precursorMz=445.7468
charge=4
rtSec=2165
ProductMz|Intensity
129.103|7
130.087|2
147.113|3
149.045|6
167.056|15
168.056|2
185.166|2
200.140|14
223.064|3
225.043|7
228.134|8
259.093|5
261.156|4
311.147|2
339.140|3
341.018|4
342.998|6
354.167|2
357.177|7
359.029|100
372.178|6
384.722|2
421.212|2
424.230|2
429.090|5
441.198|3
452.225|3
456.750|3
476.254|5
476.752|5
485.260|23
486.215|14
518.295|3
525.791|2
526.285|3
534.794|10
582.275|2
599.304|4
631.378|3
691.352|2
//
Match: (cam)-GLEELLVGGSHLKENK
Certainty: leaning, 75%
Annotated peaks: y1 147.113 | y2 261.156 | y4 518.295 | y5 631.378 | y6^2 384.722 | y8^2 456.750 | y9^2 485.260 | y10^2 534.794 | b2 228.134 | b3 357.177 | b4 486.215 | b5 599.304 | y1-18 129.103 | y1-17 130.087 | y9-18^2 476.254 | y10-18^2 525.791 | y10-17^2 526.285 | a2 200.140 | internal GGSH 339.140 | internal LEE-18 354.167 | internal LEE 372.178 | y9-18^2 13C 476.752

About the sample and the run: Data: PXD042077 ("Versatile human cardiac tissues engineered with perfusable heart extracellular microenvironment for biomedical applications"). Sample: Sus scrofa domesticus. Decellularized porcine heart extracellular matrix (HEM) hydrogel, used as a scaffold for engineered human cardiac tissues, was profiled by bottom-up proteomics. The design tests reproducibility across production batches from one donor (A#1–A#3) and across different donor hearts (A, B, C). The sample: material: decellularized heart extracellular matrix hydrogel. The enzyme used for digestion was trypsin. The peptide ions were fragmented by HCD; the mass spectrometer was Q Exactive HF.